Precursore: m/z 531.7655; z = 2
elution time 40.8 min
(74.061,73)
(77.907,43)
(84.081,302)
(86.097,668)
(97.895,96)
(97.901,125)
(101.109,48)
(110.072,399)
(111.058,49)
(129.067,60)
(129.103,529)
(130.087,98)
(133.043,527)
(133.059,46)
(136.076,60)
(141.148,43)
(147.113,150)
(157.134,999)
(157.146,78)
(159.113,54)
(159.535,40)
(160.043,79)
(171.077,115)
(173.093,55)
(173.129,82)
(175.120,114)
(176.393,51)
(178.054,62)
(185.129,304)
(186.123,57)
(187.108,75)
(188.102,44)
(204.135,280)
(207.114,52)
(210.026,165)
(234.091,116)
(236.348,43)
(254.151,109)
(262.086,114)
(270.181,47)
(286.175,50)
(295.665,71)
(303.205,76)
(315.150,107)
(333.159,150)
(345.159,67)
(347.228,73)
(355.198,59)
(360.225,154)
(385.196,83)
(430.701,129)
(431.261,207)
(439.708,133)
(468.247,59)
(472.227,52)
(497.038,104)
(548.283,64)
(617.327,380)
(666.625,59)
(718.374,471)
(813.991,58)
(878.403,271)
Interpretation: ALC[Carbamidomethyl]TGEAGVGK, 0.99
Chemical formula: C43H75N13O16S; Theoretical neutral mass: 1061.5175 Da; Observed mass: 1061.516 Da; Residues whose order the peaks leave open: A1-L2, G5-E6
Peak labels:
(74.061,73) = Imm-T
(77.907,43) = n/a
(84.081,302) = Imm-K-NH3
(86.097,668) = Imm-L/I
(97.895,96) = n/a
(97.901,125) = n/a
(101.109,48) = Imm-K
(110.072,399) = n/a
(111.058,49) = n/a
(129.067,60) = internal AG
(129.103,529) = y1-H2O
(130.087,98) = y1-NH3
(133.043,527) = Imm-C(cam)
(133.059,46) = n/a
(136.076,60) = n/a
(141.148,43) = n/a
(147.113,150) = y1
(157.134,999) = a2
(157.146,78) = n/a
(159.113,54) = n/a
(159.535,40) = n/a
(160.043,79) = n/a
(171.077,115) = n/a
(173.093,55) = n/a
(173.129,82) = n/a
(175.120,114) = n/a
(176.393,51) = n/a
(178.054,62) = n/a
(185.129,304) = b2
(186.123,57) = y2-H2O
(187.108,75) = y2-NH3
(188.102,44) = n/a
(204.135,280) = y2
(207.114,52) = n/a
(210.026,165) = n/a
(234.091,116) = internal C[Carbamidomethyl]T-CO
(236.348,43) = n/a
(254.151,109) = n/a
(262.086,114) = internal C[Carbamidomethyl]T
(270.181,47) = n/a
(286.175,50) = y3-NH3
(295.665,71) = n/a
(303.205,76) = y3
(315.150,107) = n/a
(333.159,150) = n/a
(345.159,67) = b3
(347.228,73) = n/a
(355.198,59) = n/a
(360.225,154) = y4
(385.196,83) = n/a
(430.701,129) = y9-H2O^2+
(431.261,207) = y5
(439.708,133) = y9^2+
(468.247,59) = n/a
(472.227,52) = n/a
(497.038,104) = n/a
(548.283,64) = n/a
(617.327,380) = y7
(666.625,59) = n/a
(718.374,471) = y8
(813.991,58) = n/a
(878.403,271) = y9

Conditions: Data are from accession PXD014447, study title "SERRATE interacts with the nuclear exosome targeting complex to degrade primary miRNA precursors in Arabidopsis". Species sampled: Arabidopsis thaliana. Digestion was done with trypsin. The instrument was Q Exactive.